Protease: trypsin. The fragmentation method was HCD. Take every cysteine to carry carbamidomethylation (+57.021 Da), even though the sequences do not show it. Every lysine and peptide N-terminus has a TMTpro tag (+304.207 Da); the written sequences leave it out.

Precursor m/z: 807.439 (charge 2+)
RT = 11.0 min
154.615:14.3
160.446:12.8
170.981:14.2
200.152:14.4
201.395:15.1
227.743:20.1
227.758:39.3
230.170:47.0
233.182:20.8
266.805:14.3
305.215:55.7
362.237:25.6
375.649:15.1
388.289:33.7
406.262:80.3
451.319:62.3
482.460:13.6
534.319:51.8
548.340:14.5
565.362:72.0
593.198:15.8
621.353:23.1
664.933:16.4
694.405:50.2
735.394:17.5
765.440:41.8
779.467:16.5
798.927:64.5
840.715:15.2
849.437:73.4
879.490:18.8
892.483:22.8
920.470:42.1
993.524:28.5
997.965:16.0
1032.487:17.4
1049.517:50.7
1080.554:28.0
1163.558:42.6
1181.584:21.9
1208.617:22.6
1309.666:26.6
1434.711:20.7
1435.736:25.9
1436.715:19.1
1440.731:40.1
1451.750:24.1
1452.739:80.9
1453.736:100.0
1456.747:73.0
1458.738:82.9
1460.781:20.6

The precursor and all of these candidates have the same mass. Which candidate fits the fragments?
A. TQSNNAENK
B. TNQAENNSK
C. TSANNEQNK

Final answer: A, TQSNNAENK. How many b and y ions does each candidate match? 16 for A, 4 for B and 6 for C.

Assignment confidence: 99%
What each peak is:
y1 451.319
y2 565.362
y3 694.405
y4 765.440
y5 879.490
y6 993.524
y7 1080.554
y8 1208.617
b1 406.262
b2 534.319
b3 621.353
b4 735.394
b5 849.437
b6 920.470
b7 1049.517
b8 1163.558
y2-NH3 548.340
b7-NH3 1032.487
a6 892.483
precursor-NH3++ 798.927
cleaved tag 305.215